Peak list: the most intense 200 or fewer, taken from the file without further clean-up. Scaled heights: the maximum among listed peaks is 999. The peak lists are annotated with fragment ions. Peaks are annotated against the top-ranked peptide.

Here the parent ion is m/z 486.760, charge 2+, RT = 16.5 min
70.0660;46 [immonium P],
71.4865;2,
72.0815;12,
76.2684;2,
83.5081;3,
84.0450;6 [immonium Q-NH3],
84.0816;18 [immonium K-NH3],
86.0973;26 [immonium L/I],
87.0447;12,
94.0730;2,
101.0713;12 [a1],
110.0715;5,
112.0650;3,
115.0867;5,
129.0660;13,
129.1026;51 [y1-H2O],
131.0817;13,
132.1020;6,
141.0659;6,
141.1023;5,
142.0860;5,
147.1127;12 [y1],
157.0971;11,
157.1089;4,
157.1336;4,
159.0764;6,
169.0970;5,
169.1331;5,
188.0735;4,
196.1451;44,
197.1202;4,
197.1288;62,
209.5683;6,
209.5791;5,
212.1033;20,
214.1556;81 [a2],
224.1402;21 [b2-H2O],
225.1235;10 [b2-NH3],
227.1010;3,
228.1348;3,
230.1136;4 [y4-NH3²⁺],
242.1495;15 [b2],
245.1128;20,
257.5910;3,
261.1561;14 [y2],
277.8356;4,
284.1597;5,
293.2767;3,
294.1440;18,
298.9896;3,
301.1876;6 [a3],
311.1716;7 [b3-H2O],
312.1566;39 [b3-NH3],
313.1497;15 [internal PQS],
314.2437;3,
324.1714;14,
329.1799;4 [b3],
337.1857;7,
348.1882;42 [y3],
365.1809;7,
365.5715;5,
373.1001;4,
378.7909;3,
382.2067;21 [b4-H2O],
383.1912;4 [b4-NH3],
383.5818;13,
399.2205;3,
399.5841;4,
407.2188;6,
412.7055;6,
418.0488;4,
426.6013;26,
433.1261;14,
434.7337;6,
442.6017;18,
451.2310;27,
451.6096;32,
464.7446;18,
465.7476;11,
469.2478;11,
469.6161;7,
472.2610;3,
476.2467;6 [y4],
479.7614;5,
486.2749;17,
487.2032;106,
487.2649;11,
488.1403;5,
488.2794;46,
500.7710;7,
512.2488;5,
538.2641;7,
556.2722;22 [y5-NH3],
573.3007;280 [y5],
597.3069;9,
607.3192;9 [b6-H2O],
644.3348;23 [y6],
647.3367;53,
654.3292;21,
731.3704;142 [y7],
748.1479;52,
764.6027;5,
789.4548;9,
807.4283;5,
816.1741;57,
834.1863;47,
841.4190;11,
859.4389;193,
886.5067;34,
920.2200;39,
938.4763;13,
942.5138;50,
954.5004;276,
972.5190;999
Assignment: QISAPQSNK
Estimated probability: 99%
Elemental formula: C40H69N13O15 | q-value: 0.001 | Protein match: Nuclear pore complex protein Nup93 (NUP93, Q8N1F7) | Residues: 652-660 | Organism: Homo sapiens | Order taken from the database: Q1-I2

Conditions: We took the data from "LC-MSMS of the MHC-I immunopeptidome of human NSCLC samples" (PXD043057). The analysed material came from Homo sapiens. Sample conditions: material: lung tumor tissue; clinical group: non-small cell lung carcinoma; extract: MHC class I immunoprecipitation (W6/32), eluted peptides. Prep note: protease digestion skipped. These spectra were measured on orbitrap.